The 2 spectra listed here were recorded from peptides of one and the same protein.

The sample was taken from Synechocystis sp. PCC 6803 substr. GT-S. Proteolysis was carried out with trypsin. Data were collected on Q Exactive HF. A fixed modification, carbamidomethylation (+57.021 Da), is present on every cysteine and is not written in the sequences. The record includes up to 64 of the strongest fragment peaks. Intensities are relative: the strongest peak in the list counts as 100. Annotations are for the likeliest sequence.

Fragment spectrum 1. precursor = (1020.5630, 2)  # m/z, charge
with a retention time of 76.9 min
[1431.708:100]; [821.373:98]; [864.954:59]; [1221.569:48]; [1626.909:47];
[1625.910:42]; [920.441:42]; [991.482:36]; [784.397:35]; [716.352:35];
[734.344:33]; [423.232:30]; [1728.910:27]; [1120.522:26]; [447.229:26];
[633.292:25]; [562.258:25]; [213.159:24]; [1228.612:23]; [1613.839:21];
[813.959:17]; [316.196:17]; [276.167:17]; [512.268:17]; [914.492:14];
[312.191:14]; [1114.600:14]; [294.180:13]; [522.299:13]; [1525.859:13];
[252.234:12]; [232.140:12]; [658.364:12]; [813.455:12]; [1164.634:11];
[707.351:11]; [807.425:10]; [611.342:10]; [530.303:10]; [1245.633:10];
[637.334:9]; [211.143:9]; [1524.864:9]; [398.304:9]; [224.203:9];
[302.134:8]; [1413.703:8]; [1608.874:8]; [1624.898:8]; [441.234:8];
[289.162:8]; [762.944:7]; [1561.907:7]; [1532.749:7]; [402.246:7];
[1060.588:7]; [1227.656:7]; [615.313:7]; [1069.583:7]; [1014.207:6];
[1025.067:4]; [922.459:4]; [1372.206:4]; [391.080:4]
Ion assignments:
289.162	y2+
402.246	y3+
530.303	y4+
658.364	y5+
1114.600	y9+
1728.910	y14+
864.954	y14++
914.492	y15++
213.159	b2+
813.455	b7+
1613.839	y13-H2O+
807.425	y13-H2O++
Best hit: VIVPFEQLNQTLQQINR
Certainty: very strong, 99%

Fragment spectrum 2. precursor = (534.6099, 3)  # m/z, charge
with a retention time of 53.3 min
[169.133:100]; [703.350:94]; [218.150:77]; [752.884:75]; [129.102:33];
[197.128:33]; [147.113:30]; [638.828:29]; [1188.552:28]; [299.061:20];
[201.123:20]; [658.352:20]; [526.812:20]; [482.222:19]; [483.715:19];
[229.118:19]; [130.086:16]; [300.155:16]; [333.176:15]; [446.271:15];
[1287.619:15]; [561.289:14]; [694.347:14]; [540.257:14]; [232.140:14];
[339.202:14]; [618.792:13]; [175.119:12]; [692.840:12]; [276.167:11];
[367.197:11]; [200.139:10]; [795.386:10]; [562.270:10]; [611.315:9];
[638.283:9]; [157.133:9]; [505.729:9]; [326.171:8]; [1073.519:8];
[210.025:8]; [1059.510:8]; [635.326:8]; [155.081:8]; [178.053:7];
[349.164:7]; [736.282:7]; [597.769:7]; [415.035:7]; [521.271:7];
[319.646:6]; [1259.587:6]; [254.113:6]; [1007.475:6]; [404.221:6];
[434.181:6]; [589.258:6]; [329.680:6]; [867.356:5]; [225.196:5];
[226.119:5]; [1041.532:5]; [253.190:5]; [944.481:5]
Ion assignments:
147.113	y1+
218.150	y2+
333.176	y3+
561.289	y5+
795.386	y7+
1007.475	y9+
638.828	y11++
703.350	y12++
752.884	y13++
197.128	b2+
326.171	b3+
404.221	b7++
1041.532	b9+
521.271	b9++
635.326	b11++
692.840	b12++
129.102	y1-H2O+
130.086	y1-NH3+
200.139	y2-H2O+
201.123	y2-NH3+
694.347	y12-H2O++
169.133	a2+
229.118	internal VE
Best hit: PVELRPDFSLDDAK
Certainty: very strong, 99%

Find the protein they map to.
Phycobilisome 32.1 kDa linker polypeptide, phycocyanin-associated, rod 1 (cpcC1, P73203).

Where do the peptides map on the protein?
PVELRPDFSLDDAK (20-33), VIVPFEQLNQTLQQINR (261-277).

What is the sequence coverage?
11% (31 of 291 residues).